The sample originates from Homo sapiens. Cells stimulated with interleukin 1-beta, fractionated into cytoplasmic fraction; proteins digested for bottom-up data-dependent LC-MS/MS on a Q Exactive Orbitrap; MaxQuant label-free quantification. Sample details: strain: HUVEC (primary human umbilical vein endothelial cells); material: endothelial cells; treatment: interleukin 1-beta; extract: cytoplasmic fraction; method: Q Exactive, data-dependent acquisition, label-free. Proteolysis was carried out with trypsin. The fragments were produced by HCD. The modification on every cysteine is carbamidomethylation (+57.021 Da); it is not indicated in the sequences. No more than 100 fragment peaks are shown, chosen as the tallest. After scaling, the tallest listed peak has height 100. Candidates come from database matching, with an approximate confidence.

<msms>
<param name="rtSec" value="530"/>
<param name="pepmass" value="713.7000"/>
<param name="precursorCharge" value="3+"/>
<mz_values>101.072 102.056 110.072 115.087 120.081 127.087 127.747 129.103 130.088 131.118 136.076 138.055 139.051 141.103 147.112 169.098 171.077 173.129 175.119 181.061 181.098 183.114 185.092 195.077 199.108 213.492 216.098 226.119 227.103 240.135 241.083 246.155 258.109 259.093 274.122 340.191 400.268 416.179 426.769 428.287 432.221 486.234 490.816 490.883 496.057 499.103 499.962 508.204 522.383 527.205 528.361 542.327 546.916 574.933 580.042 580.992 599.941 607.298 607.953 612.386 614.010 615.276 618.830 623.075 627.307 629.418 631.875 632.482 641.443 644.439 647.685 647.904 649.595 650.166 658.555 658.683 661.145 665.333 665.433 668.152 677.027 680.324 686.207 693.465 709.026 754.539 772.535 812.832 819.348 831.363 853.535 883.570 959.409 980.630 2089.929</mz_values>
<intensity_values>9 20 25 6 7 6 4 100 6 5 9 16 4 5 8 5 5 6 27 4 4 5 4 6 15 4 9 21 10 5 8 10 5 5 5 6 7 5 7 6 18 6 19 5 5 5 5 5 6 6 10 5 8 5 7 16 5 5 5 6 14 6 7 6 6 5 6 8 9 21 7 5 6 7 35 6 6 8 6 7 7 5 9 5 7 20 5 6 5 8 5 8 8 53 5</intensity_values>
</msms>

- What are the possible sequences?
  KNQDEESQEAPELLKRPK
Est. probability: 90%

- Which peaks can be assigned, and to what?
  101.072 immonium Q; 102.056 immonium E; 129.103 y1-H2O; 130.088 y1-NH3; 147.112 y1; 226.119 b2-NH3; 400.268 y3; 416.179 b7++; 486.234 b4; 490.816 y8++; 528.361 y4; 615.276 b5; 641.443 y5; 754.539 y6; 831.363 b7; 883.570 y7; 959.409 b8; 980.630 y8

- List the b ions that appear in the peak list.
  b4, b5, b7 and b8.

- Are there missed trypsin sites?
  Uncut after K1 and K15; total 2.

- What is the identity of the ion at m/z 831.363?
  m/z 831.363: b7, the first 7 residues (KNQDEES), charge 1+.